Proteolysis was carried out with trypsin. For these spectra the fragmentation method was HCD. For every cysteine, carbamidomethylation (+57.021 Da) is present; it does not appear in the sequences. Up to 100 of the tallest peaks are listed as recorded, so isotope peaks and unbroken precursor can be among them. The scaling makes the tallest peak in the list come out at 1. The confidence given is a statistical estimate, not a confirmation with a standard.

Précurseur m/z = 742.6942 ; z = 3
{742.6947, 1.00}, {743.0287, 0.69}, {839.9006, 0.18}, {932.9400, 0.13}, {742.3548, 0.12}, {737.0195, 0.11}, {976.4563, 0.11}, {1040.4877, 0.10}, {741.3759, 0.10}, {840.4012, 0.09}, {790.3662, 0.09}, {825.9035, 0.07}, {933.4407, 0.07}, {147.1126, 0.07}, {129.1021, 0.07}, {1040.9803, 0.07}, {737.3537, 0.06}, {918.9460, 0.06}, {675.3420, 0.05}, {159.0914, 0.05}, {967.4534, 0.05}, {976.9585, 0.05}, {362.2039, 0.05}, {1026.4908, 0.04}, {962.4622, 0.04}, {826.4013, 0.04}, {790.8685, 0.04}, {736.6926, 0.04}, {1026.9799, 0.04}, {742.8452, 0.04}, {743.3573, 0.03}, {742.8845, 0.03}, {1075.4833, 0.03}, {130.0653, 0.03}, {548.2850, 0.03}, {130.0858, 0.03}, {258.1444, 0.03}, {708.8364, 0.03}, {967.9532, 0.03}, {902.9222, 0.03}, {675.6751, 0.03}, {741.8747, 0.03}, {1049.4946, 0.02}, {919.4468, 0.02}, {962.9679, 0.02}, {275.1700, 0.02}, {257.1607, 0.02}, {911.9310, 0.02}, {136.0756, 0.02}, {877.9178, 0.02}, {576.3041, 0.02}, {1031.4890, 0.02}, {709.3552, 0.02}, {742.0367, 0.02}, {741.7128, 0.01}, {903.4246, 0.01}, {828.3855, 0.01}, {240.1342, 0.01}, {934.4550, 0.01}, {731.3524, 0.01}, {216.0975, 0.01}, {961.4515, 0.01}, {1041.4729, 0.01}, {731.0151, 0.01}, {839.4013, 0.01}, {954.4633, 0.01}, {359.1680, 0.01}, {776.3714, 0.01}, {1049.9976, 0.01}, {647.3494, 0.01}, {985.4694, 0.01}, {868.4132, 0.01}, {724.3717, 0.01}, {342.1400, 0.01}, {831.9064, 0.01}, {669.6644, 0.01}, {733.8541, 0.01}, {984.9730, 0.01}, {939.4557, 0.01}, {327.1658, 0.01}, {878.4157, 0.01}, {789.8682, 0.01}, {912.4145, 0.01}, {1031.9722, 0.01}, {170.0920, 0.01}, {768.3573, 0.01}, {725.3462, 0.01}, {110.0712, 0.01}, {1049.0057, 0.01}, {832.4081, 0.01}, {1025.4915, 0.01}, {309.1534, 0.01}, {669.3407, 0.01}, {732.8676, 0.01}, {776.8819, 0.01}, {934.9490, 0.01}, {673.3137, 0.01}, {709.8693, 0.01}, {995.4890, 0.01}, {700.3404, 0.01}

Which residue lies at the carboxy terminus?
Lysine, K.

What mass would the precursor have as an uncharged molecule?
M = (m/z − 1.00728) × 3 = 2225.061 Da.

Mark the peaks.
mz,ion
147.11,y1
275.17,y2
362.20,y3
548.29,y4
647.35,y5
995.49,y8
576.30,y9++
669.34,y11++
828.39,y14++
877.92,y15++
675.34,y17+++
359.17,b3
1075.48,b10
673.31,b12++
708.84,b13++
790.37,b14++
839.90,b15++
932.94,b16++
976.46,b17++
1040.49,b18++
129.10,y1-H2O
130.09,y1-NH3
257.16,y2-H2O
258.14,y2-NH3
342.14,b3-NH3
967.45,b17-H2O++
1031.49,b18-H2O++
1031.97,b18-NH3++
736.69,prec-H2O+++
737.02,prec-NH3+++
742.69,prec+++
216.10,int(SQ)
136.08,imm Y
159.09,imm W
675.68,y17+++ M+1
737.35,prec-NH3+++ M+1
743.03,prec+++ M+1
743.36,prec+++ M+2
790.87,b14++ M+1
840.40,b15++ M+1
878.42,y15++ M+1
933.44,b16++ M+1
967.95,b17-H2O++ M+1
976.96,b17++ M+1
1040.98,b18++ M+1
1041.47,b18++ M+2

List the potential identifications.
SDRIVTCGADRNAYVWSQK
Confidence: very high